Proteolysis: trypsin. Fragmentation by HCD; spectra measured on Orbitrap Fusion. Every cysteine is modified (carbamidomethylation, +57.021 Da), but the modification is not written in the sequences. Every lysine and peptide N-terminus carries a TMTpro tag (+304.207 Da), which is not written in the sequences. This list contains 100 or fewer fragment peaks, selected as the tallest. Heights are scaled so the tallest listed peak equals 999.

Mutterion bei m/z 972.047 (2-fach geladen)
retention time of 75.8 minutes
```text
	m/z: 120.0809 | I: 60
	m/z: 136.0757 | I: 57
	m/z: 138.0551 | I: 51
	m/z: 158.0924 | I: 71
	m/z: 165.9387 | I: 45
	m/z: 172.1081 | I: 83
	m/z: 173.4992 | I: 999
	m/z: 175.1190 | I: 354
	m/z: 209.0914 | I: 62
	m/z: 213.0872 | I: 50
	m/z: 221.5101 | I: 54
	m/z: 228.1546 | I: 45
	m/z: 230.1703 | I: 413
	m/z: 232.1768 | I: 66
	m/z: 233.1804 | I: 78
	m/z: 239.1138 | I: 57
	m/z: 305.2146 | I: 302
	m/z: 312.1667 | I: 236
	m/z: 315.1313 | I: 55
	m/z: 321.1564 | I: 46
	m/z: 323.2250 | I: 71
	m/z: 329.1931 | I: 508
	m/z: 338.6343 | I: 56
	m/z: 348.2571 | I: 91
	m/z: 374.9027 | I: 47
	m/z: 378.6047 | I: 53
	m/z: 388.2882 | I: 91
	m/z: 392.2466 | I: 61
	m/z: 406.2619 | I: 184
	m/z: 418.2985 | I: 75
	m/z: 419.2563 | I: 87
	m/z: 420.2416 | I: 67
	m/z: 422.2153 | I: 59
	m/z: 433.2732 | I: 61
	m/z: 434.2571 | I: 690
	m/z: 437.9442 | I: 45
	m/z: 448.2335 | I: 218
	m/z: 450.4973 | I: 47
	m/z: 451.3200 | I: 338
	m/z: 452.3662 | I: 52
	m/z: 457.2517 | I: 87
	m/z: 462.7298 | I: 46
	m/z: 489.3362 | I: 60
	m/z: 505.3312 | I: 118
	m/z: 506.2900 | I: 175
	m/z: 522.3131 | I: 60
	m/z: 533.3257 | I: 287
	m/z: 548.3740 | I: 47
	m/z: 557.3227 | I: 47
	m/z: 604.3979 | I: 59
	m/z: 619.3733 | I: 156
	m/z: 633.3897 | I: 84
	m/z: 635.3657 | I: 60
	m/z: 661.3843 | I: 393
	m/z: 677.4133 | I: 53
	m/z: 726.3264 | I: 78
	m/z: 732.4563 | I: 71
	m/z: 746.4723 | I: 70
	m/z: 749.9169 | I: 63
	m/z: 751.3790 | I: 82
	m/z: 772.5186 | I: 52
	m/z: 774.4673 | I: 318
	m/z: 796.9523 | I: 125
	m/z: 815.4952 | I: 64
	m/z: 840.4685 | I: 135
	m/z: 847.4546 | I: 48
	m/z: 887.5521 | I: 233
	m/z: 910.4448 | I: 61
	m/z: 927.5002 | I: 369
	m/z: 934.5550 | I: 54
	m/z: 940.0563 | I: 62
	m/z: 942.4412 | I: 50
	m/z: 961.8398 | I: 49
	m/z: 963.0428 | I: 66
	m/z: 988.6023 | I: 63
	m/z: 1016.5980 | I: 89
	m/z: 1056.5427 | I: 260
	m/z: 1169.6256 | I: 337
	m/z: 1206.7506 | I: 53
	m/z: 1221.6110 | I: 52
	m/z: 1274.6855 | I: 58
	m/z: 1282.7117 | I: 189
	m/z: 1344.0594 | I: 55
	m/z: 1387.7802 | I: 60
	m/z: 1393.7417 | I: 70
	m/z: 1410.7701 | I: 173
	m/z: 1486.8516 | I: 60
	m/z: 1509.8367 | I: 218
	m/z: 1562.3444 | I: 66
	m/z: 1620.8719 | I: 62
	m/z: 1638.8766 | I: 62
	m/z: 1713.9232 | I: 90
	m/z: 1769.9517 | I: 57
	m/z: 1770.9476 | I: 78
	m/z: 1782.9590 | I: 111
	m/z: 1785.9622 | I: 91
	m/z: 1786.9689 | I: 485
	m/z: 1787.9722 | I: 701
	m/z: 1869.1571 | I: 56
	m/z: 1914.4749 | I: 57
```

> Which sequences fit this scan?
EVQLVETGGGLVQPGR [almost certain, 99%]

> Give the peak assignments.
158.0924	y1-NH3
175.1190	y1
305.2146	tag ion
312.1667	y3-NH3
329.1931	y3
406.2619	a1
434.2571	b1
457.2517	y4
505.3312	a2
533.3257	b2
633.3897	a3
661.3843	b3
746.4723	a4
774.4673	b4
840.4685	y9
963.0428	p-H2O++
1169.6256	y12
1274.6855	b10
1282.7117	y13
1387.7802	b11
1393.7417	y14-NH3
1410.7701	y14
1486.8516	b12
1509.8367	y15

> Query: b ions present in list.
b1, b2, b3, b4, b10, b11 and b12.

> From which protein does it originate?
Ig-like domain-containing protein (A0ABK0M0F4), residues 1 to 16 (other genes whose proteins hold it: 1).

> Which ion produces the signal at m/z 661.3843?
That peak, m/z 661.3843, is b3: the first 3 residues (EVQ), charge 1+.